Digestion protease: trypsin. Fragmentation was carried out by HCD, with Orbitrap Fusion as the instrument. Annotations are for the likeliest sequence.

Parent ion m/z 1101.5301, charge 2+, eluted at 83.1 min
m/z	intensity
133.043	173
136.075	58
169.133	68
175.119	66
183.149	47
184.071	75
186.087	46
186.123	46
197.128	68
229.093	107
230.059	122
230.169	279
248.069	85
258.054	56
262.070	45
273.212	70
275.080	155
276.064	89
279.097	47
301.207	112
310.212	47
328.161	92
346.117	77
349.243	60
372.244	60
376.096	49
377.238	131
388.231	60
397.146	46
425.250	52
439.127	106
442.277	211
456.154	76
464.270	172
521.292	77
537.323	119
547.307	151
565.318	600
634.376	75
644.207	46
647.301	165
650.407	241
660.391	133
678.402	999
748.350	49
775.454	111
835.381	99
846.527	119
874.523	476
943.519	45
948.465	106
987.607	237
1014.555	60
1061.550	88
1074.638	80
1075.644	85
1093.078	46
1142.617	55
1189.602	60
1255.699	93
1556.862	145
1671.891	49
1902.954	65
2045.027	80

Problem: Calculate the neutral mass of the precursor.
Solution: 2201.046 Da, where the mass equals 2 times (m/z − 1.00728).

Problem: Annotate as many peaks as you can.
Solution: 456.15 y3 +C(cam)NY, 377.24 b1 +(tmt)-F, 464.27 b2 +S, 565.32 b3 +T, 678.40 b4 +L, 775.45 b5 +P, 874.52 b6 +V, 987.61 b7 +L, 1074.64 b8 +S, 279.10 y2-NH3, 439.13 y3-NH3, 547.31 b3-H2O, 660.39 b4-H2O, 349.24 a1, 537.32 a3, 650.41 a4, 846.53 a6, 169.13 internal PV-CO, 186.09 internal GQ, 197.13 internal PV, 229.09 internal NN, 230.06 internal SC(cam)-H2O, 248.07 internal SC(cam), 275.08 internal C(cam)N, 310.21 internal LPV, 328.16 internal NNV, 346.12 internal C(cam)GQ, 133.04 imm C(cam), 136.08 imm Y, 230.17 intact tag, 1075.64 b8 M+1

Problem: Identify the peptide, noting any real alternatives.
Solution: (tmt)-FSTLPVLSC(cam)GQNNVC(cam)NY (almost certain)

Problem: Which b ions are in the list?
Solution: b1, b2, b3, b4, b5, b6, b7 and b8.